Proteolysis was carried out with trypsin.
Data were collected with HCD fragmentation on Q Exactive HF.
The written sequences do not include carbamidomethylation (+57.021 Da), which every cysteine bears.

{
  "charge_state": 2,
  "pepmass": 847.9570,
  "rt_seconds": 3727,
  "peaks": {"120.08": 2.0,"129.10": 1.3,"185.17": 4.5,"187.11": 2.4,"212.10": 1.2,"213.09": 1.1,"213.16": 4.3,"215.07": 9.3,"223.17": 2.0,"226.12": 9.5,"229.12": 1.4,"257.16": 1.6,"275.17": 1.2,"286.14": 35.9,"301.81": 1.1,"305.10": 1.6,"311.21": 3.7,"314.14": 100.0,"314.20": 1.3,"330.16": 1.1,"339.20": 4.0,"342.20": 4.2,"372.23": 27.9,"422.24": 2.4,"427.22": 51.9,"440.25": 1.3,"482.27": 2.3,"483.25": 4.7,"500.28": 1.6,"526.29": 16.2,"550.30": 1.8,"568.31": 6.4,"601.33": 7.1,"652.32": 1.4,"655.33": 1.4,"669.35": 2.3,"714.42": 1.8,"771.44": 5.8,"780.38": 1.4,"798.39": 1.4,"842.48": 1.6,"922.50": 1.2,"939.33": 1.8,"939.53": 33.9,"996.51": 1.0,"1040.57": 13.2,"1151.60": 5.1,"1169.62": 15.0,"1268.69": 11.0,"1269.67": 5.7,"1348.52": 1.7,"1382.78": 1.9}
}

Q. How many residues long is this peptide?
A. 16 residues.

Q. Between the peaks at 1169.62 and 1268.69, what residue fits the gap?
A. Difference 99.07, in line with valine (V) (residue mass 99.07).

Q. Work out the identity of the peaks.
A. 275.17 = y2+ +QK; 372.23 = y3+ +P; 500.28 = y4+ +Q; 601.33 = y5+ +T; 714.42 = y6+ +L; 771.44 = y7+ +G; 842.48 = y8+ +A; 939.53 = y9+ +P; 1040.57 = y10+ +T; 1169.62 = y11+ +E; 1268.69 = y12+ +V; 215.07 = b2+ +[Acetyl]-GD; 314.14 = b3+ +V; 427.22 = b4+ +L; 526.29 = b5+ +V; 655.33 = b6+ +E; 129.10 = y1-H2O+; 257.16 = y2-H2O+; 482.27 = y4-H2O+; 483.25 = y4-NH3+; 922.50 = y9-NH3+; 1151.60 = y11-H2O+; 286.14 = a3+; 185.17 = VL-CO internal; 213.16 = VL internal; 226.12 = QP internal; 229.12 = VE internal; 339.20 = PAGL internal; 342.20 = LVE internal; 440.25 = LTQP internal; 568.31 = PAGLTQ internal

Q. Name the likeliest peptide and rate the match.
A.
#1 [Acetyl]-GDVLVETPAGLTQPQK	99%

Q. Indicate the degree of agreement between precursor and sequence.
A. A theoretical m/z of 847.9516 puts the error at +6.4 ppm.